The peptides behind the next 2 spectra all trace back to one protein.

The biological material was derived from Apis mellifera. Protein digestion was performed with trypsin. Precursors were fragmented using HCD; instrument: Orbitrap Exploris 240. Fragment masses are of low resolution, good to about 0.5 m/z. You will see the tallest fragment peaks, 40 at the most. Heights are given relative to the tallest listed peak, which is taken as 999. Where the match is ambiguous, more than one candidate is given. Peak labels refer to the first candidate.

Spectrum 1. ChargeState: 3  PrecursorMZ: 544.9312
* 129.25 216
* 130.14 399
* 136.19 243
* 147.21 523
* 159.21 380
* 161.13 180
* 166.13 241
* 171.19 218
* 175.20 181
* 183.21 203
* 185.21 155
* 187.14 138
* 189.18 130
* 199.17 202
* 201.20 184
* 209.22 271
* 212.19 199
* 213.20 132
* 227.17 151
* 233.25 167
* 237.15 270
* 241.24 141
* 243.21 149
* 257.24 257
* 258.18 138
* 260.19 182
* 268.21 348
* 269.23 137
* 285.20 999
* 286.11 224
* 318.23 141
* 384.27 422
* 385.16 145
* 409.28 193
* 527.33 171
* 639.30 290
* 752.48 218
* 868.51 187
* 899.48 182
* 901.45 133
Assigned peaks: 147.21 = y1 +K | 260.19 = y2 +I | 166.13 = y3++ +A | 868.51 = y8 | 285.20 = b2 +FH | 384.27 = b3 +V | 241.24 = b4++ +P | 130.14 = y1-NH3 | 243.21 = y2-NH3 | 257.24 = a2 | 136.19 = immonium Y | 385.16 = b3 13C
Peptide: FHVPFHGDDYSAIK
Certainty: firm, 99%
Not ruled out: none

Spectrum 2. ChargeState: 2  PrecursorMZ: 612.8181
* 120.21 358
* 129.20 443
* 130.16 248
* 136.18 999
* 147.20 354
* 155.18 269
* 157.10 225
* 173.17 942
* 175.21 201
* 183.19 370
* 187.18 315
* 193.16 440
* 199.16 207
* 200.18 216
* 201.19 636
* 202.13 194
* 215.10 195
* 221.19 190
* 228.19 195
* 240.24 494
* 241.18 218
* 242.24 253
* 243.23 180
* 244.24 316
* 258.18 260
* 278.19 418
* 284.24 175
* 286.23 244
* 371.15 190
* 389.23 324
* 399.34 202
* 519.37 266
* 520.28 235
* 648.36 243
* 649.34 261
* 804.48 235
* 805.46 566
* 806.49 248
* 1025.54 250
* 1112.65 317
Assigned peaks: 147.20 = y1 +K | 278.19 = y2 +M | 519.37 = y4 +LQ | 648.36 = y5 +E | 804.48 = y7 +GV | 201.19 = b2 +LS | 258.18 = b3 +G | 129.20 = y1-H2O | 389.23 = y3-NH3 | 183.19 = b2-H2O | 240.24 = b3-H2O | 173.17 = a2 | 136.18 = immonium Y
Peptide: LSGYGVELQMK
Certainty: firm, 99%
Not ruled out: none

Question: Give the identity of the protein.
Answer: UDP-glucose:glycoprotein glucosyltransferase isoform X1 (LOC412198, A0A7M7ISX2).